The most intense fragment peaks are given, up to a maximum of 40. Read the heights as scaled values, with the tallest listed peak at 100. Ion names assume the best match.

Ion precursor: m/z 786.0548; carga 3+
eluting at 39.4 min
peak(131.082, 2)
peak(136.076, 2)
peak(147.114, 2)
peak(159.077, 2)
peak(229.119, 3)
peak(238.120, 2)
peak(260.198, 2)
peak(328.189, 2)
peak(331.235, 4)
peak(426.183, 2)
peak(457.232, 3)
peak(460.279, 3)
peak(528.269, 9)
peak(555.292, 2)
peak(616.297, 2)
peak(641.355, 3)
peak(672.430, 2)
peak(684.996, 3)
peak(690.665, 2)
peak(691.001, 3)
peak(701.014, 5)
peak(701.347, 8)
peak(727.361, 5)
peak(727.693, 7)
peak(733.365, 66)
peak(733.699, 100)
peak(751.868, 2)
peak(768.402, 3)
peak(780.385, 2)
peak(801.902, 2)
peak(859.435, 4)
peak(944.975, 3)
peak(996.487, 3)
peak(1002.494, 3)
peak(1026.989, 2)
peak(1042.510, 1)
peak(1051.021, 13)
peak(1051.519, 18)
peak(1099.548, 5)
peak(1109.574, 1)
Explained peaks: 147.114 is y1 +K, 616.297 is y5, 859.435 is y7 +SR, 996.487 is y8 +H, 1109.574 is y9 +L, 555.292 is y9^2, 701.347 is y11^2 +YE, 751.868 is y12^2 +T, 944.975 is y16^2, 1002.494 is y17^2 +D, 1051.021 is y18^2 +P, 701.014 is y18^3, 1099.548 is y19^2 +P, 733.365 is y19^3, 159.077 is b2 +GT, 1042.510 is y18-NH3^2, 238.120 is b3-H2O, 131.082 is a2, 780.385 is precursor-NH3^3, 136.076 is Imm-Y, 733.699 is y19^3+i, 1051.519 is y18^2+i
Possible sequences:
1. GTPPDSSLVTYELHSRPEQDK	99%
Calculated monoisotopic mass: 2355.1343 Da
Error: +3.5 ppm
Observed mass: 2355.143 Da
Order taken from the database: G1-T2, S6-V9, Y11-E12, S15-R16, P17-D20

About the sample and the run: The sample under study is from Homo sapiens. How were the ions fragmented? By HCD.